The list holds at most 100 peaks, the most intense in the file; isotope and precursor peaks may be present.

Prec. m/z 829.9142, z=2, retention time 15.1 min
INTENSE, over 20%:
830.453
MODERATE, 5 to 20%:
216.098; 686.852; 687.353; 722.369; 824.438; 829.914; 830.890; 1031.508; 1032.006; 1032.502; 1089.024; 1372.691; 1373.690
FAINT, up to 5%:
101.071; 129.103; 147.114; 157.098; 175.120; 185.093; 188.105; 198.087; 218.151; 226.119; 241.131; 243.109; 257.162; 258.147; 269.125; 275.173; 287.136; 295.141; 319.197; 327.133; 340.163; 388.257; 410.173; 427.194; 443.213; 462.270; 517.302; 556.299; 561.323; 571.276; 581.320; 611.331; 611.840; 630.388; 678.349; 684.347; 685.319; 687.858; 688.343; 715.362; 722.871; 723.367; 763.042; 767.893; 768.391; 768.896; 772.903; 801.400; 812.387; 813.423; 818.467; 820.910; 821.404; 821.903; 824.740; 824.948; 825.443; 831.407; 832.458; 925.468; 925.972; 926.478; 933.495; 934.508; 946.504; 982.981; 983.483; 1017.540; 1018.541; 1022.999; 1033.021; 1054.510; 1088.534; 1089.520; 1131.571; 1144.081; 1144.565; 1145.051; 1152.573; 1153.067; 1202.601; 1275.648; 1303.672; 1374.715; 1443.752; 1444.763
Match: NTAPDNIDKEEITAK
Reliability: high
Runners-up: none in contention
Mods: none
Elemental formula: C69H115N19O28
Mass error: -1.2 ppm
Bonds covered: 10 of 14
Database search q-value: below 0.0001
Fragment matches: 129.10 y1-H2O, 147.11 y1, 188.11 a2, 198.09 b2-H2O, 216.10 b2, 218.15 y2, 269.13 b3-H2O, 287.14 b3, 319.20 y3, 327.13 internal PDN, 561.32 y5, 678.35 y12-NH3^2, 686.85 y12^2, 687.35 y12^2 M+1, 687.86 y12^2 M+2, 722.37 y13^2, 722.87 y13^2 M+1, 723.37 y13^2 M+2, 772.90 y14^2, 818.47 y7, 820.91 parent-H2O^2, 821.40 parent-NH3^2, 821.90 parent-NH3^2 M+1, 829.91 parent^2, 933.50 y8, 1275.65 y11, 1372.69 y12, 1373.69 y12 M+1, 1443.75 y13, 1444.76 y13 M+1

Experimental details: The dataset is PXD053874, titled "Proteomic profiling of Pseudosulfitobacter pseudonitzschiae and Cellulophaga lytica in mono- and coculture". The study's record names Cellulophaga lytica and Pseudosulfitobacter pseudonitzschiae. Experimental condition: material: cells from agar colonies; medium: RMAR agar (1.2% agar). Proteins were subjected to digestion with trypsin. Tandem mass spectra were obtained on Orbitrap Exploris 480 by means of HCD fragmentation.